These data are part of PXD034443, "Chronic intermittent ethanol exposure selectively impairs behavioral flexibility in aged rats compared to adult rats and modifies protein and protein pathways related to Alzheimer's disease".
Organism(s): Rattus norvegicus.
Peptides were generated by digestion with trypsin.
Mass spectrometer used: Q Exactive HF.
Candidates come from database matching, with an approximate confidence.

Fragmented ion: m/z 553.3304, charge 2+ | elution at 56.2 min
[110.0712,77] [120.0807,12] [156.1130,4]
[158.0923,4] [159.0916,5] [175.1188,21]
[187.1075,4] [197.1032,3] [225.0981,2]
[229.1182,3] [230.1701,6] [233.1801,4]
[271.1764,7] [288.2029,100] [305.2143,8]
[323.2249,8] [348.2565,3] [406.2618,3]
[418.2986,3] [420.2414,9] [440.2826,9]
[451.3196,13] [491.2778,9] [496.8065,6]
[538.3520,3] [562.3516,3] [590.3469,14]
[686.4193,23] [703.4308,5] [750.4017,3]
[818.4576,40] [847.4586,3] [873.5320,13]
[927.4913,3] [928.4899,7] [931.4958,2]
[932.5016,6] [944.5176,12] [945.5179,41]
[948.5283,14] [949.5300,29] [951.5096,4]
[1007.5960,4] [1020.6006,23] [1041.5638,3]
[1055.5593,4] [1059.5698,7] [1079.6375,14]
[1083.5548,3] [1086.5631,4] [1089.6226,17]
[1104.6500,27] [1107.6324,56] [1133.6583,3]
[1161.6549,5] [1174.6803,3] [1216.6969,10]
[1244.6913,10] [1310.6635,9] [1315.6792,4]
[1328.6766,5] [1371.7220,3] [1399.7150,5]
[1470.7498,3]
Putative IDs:
- (tmtpro)-DAVLDLR (98%)
Modifications: a TMTpro tag on the N-terminus
Molecular formula: C42[13C]7H85N11[15N]2O15
Monoisotopic mass: 1104.6464 Da
Matched intensity: 32%
Backbone bonds with an ion: 6 of 6
Protein match: TAP binding protein (Tapbp, A0ABK0LGP5)
Neutral mass: 1104.646 Da
Assigned peaks: {"175.12": "y1", "288.20": "y2", "686.42": "y6", "420.24": "b1", "491.28": "b2", "590.35": "b3", "703.43": "b4", "818.46": "b5", "158.09": "y1-NH3", "271.18": "y2-NH3", "562.35": "a3", "305.21": "tag ion"}